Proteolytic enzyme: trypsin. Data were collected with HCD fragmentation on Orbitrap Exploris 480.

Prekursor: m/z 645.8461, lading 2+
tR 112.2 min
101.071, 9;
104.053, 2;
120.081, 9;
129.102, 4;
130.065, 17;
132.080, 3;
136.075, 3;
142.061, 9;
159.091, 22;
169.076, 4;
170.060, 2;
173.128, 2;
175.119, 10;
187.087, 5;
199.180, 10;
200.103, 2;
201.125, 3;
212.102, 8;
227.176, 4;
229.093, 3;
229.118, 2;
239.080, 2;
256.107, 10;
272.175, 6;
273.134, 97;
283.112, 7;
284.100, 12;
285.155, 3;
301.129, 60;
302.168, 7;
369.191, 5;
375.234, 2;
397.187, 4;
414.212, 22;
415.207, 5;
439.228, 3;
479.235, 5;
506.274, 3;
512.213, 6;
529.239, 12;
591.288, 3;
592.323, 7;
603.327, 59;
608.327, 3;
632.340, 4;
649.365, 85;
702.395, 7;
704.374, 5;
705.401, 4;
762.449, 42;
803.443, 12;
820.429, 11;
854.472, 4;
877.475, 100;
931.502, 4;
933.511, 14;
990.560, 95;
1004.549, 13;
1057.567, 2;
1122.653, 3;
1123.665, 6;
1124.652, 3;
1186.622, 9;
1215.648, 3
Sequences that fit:
1. NWIDIPITYR | 99%
Mass error: +0.6 ppm
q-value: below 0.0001
Precursor neutral mass: 1289.678 Da
Ion assignments: 136.075 Y immonium, 159.091 W immonium, 175.119 y1, 201.125 internal-ID-CO, 229.118 internal-ID, 273.134 a2, 284.100 b2-NH3, 301.129 b2, 397.187 b3-NH3, 414.212 b3, 439.228 y3, 512.213 b4-NH3, 529.239 b4, 632.340 y5-NH3, 649.365 y5, 762.449 y6, 877.475 y7, 990.560 y8
Probable co-eluting peptide: NNIHIIDLAQTVPMLSR/3 at m/z 645.69, with 229.093 b2, 375.234 y3, 479.235 b4, 506.274 y4, 592.323 b5, 603.327 y5, 702.395 y6, 705.401 b6, 803.443 y7, 820.429 b7, 931.502 y8, 933.511 b8, 1004.549 b9